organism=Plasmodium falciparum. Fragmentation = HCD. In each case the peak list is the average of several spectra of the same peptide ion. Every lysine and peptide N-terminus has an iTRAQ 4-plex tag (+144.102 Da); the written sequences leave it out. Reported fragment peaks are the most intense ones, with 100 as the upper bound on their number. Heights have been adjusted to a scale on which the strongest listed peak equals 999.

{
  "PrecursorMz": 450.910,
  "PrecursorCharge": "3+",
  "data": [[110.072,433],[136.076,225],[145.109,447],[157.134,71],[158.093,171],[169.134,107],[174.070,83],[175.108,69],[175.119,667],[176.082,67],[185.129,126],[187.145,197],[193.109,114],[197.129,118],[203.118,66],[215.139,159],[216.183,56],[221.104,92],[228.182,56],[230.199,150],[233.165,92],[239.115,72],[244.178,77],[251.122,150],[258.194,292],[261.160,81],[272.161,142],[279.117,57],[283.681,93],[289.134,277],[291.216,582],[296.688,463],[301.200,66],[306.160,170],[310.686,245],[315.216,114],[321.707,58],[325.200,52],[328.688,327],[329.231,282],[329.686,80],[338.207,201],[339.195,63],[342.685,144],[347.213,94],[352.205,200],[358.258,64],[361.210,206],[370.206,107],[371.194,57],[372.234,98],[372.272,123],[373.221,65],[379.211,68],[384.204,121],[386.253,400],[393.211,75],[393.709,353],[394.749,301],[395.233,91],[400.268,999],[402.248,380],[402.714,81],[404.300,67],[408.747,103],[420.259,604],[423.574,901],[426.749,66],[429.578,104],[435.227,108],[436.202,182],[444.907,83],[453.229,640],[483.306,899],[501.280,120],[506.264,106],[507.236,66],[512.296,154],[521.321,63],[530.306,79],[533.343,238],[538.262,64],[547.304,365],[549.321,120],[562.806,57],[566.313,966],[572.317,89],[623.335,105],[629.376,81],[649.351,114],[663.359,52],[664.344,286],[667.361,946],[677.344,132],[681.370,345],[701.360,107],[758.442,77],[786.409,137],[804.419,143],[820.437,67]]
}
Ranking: {"LAAM[Oxidation]HTLFMR": "99%"}
Mods: oxidation on M4 | Theoretical neutral mass: 1349.7070 Da | Share of listed intensity explained: 47% | Bond coverage: 9 of 9 | Stretches of unproven order: none
Annotated peaks: 110.072 (H immonium); 145.109 (tag ion); 158.093 (y1-17); 175.119 (y1); 230.199 (a1); 258.194 (b1); 289.134 (y2-17); 306.160 (y2); 329.231 (b2); 342.685 (b5^2); 352.205 (int(HTL)); 372.272 (a3); 384.204 (b6-18^2); 393.211 (b6^2); 393.709 (y6-18^2); 400.268 (b3); 402.714 (y6^2); 429.578 (prec-64^3); 436.202 (y3-17); 444.907 (prec-18^3); 453.229 (y3); 483.306 (b4-64); 538.262 (y9-18^2); 547.304 (b4); 566.313 (y4); 649.351 (y5-18); 667.361 (y5); 786.409 (y6-18); 804.419 (y6)